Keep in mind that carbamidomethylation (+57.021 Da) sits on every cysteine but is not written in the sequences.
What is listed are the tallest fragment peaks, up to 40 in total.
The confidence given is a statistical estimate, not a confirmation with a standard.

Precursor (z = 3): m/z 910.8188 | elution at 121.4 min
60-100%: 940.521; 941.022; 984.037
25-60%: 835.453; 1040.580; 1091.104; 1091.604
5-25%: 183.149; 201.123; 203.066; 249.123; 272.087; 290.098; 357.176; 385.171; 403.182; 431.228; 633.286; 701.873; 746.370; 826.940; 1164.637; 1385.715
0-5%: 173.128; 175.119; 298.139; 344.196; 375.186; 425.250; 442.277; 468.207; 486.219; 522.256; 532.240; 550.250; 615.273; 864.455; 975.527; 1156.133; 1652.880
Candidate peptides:
  SDSLFTLSPIPGIPVRGESATYPIGR (90%)
Modifications: none | Elemental formula: C123H196N32O38 | Error: -1.6 ppm | Explained intensity: 95% | Bonds covered: 12 of 25 | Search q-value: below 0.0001 | Observed mass: 2729.435 Da | Order not shown by the fragments: S1-D2, P9-I10, P11-I13, P14-E18, S19-Y22, P23-G25
Annotation: y18^2 isotope = 941.022 | y18^2 = 940.521 | y19^2 = 984.037 | y21^2 isotope = 1091.604 | y21^2 = 1091.104 | y20^2 = 1040.580 | y16^2 = 835.453 | b3-H2O = 272.087 | b3 = 290.098 | y22^2 = 1164.637 | b4-H2O = 385.171 | y13^2 = 701.873 | b2 = 203.066 | b4 = 403.182 | b6-H2O = 633.286 | internal SL = 201.123 | y13-NH3 = 1385.715 | internal YPIG = 431.228 | y16-NH3^2 = 826.940 | b7-H2O = 746.370 | internal FT = 249.123 | y22-NH3^2 = 1156.133 | y1 = 175.119 | y19-NH3^2 = 975.527 | y4 = 442.277 | a4 = 375.186 | y8 = 864.455 | y16-NH3 = 1652.880 | internal SL-CO = 173.128 | y4-NH3 = 425.250 | b5 = 550.250 | a5 = 522.256 | b5-H2O = 532.240

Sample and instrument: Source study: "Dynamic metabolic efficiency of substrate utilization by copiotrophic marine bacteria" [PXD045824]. The study's record names Alteromonas macleodii and Ruegeria pomeroyi DSS-3. Experimental condition: strain: DSS-3; material: cells; medium: acetate. Proteins were digested with trypsin. Spectrometer: Orbitrap Fusion.